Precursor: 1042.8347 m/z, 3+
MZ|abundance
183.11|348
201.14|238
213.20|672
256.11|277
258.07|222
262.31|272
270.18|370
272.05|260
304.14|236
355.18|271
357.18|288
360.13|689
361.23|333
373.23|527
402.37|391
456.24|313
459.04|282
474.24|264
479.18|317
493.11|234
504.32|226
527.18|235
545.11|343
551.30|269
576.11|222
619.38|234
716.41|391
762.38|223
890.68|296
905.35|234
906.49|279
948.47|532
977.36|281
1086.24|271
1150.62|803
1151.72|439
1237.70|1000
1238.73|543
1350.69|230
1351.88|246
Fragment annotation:
m/z 262.31: y2 +SR
m/z 716.41: y7
m/z 527.18: y10++ +SLH
m/z 1150.62: y11 +P
m/z 576.11: y11++
m/z 1237.70: y12 +S
m/z 619.38: y12++
m/z 1350.69: y13 +I
m/z 762.38: y15++ +TA
m/z 948.47: y18++ +PC(cam)D
m/z 201.14: b2 +VT
m/z 890.68: y17-H2O++
m/z 1086.24: y20-H2O++
m/z 183.11: b2-H2O
m/z 270.18: b3-H2O
m/z 504.32: b5-H2O
m/z 551.30: a6
m/z 357.18: b4-H2O or y3-H2O
m/z 1151.72: y11 M+1
m/z 1238.73: y12 M+1
Assignment: VTSSFGFPDFFPC(cam)DTAISPSLHAAAQISR
P(correct): 90%
Also possible: none found
Modifications: carbamidomethylation on C13 | Bonds covered: 9 of 28 | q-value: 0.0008 | Residues the ladder does not order: V1-T2, S3-F11, P12-D14, T15-A16, S20-H22, A23-I27, S28-R29

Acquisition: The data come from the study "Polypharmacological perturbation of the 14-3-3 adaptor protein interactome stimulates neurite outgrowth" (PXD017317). Material from Rattus norvegicus was analysed. Experimental condition: material: cortical neuron lysate; time: 7 days in vitro; extract: GST-14-3-3 epsilon pull-down. The protease here was trypsin. Measurements were performed with Orbitrap Fusion as the instrument. Low-resolution MS/MS; allow 0.5 m/z on fragment masses.